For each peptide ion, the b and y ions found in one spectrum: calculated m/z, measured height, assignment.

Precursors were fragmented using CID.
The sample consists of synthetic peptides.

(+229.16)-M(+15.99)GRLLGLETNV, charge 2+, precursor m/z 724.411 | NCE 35
	232.13 <1> (y2)
	333.18 <3> (y3)
	377.21 <4> (b1)
	408.75 <3> (b5++)
	437.26 <2> (b6++)
	462.22 <10> (y4)
	493.80 <9> (b7++)
	558.33 <47> (b8++)
	590.33 <5> (b3)
	608.85 <14> (b9++)
	632.33 <4> (y6)
	665.87 <100> (b10++)
	703.41 <9> (b4)
	745.41 <4> (y7)
	816.50 <8> (b5)
	858.49 <2> (y8)
	873.52 <2> (b6)
	986.60 <9> (b7)
	1014.59 <2> (y9)
	1071.62 <10> (y10)
	1115.64 <7> (b8)
	1216.69 <4> (b9)

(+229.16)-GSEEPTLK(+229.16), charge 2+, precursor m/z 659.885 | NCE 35
	287.19 <6> (b1)
	374.22 <9> (b2)
	376.28 <35> (y1)
	473.28 <5> (y6++)
	489.36 <16> (y2)
	503.27 <39> (b3)
	590.41 <5> (y3)
	632.31 <100> (b4)
	687.46 <90> (y4)
	729.36 <3> (b5)
	816.50 <24> (y5)
	830.41 <11> (b6)
	943.49 <15> (b7)
	945.55 <10> (y6)
	1032.58 <6> (y7)

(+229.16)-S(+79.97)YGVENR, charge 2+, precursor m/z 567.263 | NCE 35
	175.12 <16> (y1)
	289.16 <100> (y2)
	369.18 <3> (y6++)
	397.17 <43> (b1)
	418.20 <31> (y3)
	517.27 <14> (y4)
	560.23 <2> (b2)
	574.29 <16> (y5)
	617.25 <8> (b3)
	716.32 <37> (b4)
	737.36 <58> (y6)
	845.36 <75> (b5)
	959.41 <15> (b6)

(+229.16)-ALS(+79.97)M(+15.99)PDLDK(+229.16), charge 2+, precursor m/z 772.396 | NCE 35
	301.21 <12> (b1)
	376.28 <100> (y1)
	414.29 <24> (b2)
	491.30 <11> (y2)
	581.29 <3> (b3)
	604.39 <69> (y3)
	622.30 <3> (y8++)
	719.41 <8> (y4)
	728.33 <18> (b4)
	816.47 <61> (y5)
	825.38 <2> (b5)
	940.40 <28> (b6)
	963.50 <40> (y6)
	1053.49 <7> (b7)
	1130.50 <9> (y7)
	1168.52 <46> (b8)
	1243.58 <4> (y8)

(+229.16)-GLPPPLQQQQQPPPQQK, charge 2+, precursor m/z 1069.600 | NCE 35
	400.28 <26> (b2)
	497.33 <5> (b3)
	500.28 <10> (y4)
	539.79 <1> (y9++)
	597.34 <24> (y5)
	694.39 <100> (y6)
	724.39 <2> (y12++)
	772.91 <7> (y13++)
	804.52 <9> (b6)
	821.44 <7> (y14++)
	822.45 <8> (y7)
	869.97 <94> (y15++)
	926.51 <3> (y16++)
	932.58 <9> (b7)
	950.51 <3> (y8)
	1188.69 <7> (b9)
	1206.62 <4> (y10)
	1316.75 <12> (b10)
	1334.68 <5> (y11)
	1444.81 <100> (b11)
	1447.77 <2> (y12)
	1541.86 <4> (b12)
	1544.82 <6> (y13)
	1641.87 <8> (y14)
	1738.92 <35> (y15)

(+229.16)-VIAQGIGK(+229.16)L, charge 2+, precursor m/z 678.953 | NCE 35
	329.24 <51> (b1)
	330.24 <9> (y4++)
	442.32 <44> (b2)
	489.36 <7> (y2)
	513.36 <32> (b3)
	514.84 <10> (y8++)
	546.38 <48> (y3)
	613.41 <100> (b8++)
	641.42 <43> (b4)
	659.47 <14> (y4)
	698.44 <21> (b5)
	716.49 <55> (y5)
	811.52 <28> (b6)
	844.55 <24> (y6)
	868.55 <6> (b7)
	915.58 <57> (y7)
	1028.67 <62> (y8)

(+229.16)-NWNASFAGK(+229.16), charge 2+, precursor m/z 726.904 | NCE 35
	344.21 <78> (b1)
	376.28 <45> (y1)
	433.30 <82> (y2)
	462.26 <3> (y7++)
	504.33 <89> (y3)
	530.29 <55> (b2)
	555.30 <2> (y8++)
	644.34 <85> (b3)
	651.40 <60> (y4)
	715.37 <55> (b4)
	738.43 <86> (y5)
	802.40 <53> (b5)
	809.47 <81> (y6)
	923.51 <100> (y7)
	949.47 <53> (b6)
	1020.51 <62> (b7)
	1077.53 <25> (b8)
	1109.59 <83> (y8)

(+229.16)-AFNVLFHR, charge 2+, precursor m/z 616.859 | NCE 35
	175.12 <8> (y1)
	301.21 <21> (b1)
	312.18 <10> (y2)
	393.22 <1> (y6++)
	448.28 <13> (b2)
	459.25 <14> (y3)
	466.76 <4> (y7++)
	529.80 <18> (b7++)
	562.32 <28> (b3)
	572.33 <17> (y4)
	661.39 <43> (b4)
	671.40 <11> (y5)
	774.47 <71> (b5)
	785.44 <20> (y6)
	921.54 <100> (b6)
	932.51 <50> (y7)
	1058.60 <47> (b7)

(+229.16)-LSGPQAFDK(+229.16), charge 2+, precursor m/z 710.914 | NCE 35
	343.25 <26> (b1)
	376.28 <86> (y1)
	430.29 <22> (b2)
	467.76 <2> (y6++)
	487.31 <20> (b3)
	491.30 <15> (y2)
	539.79 <1> (y8++)
	584.36 <2> (b4)
	638.37 <25> (y3)
	712.42 <3> (b5)
	783.46 <18> (b6)
	837.47 <2> (y5)
	930.52 <15> (b7)
	934.52 <29> (y6)
	991.54 <34> (y7)
	1045.55 <100> (b8)
	1078.57 <61> (y8)

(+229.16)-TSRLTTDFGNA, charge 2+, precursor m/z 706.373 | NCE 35
	418.25 <1> (b2)
	445.27 <3> (b6++)
	502.78 <100> (b7++)
	574.35 <3> (b3)
	576.32 <7> (b8++)
	604.83 <6> (b9++)
	624.26 <2> (y6)
	661.85 <48> (b10++)
	687.44 <2> (b4)
	788.48 <1> (b5)
	889.53 <1> (b6)
	1004.56 <4> (b7)
	1081.53 <2> (y10)
	1151.63 <1> (b8)
	1208.65 <2> (b9)

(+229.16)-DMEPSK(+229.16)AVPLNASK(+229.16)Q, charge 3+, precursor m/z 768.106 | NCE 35
	345.20 <7> (b1)
	445.27 <1> (y6++)
	476.24 <2> (b2)
	493.80 <3> (y7++)
	504.33 <2> (y2)
	573.82 <13> (b6++)
	591.37 <6> (y3)
	605.28 <14> (b3)
	609.33 <44> (b7++)
	658.87 <100> (b8++)
	662.40 <6> (y4)
	702.33 <2> (b4)
	707.39 <2> (b9++)
	776.45 <6> (y5)
	820.96 <6> (b11++)
	849.52 <23> (y12++)
	856.48 <5> (b12++)
	889.53 <3> (y6)
	899.99 <2> (b13++)
	914.04 <3> (y13++)
	979.56 <8> (y14++)
	986.58 <55> (y7)
	1078.62 <2> (b14++)
	1085.65 <3> (y8)
	1156.69 <2> (y9)
	1217.66 <2> (b7)
	1316.73 <5> (b8)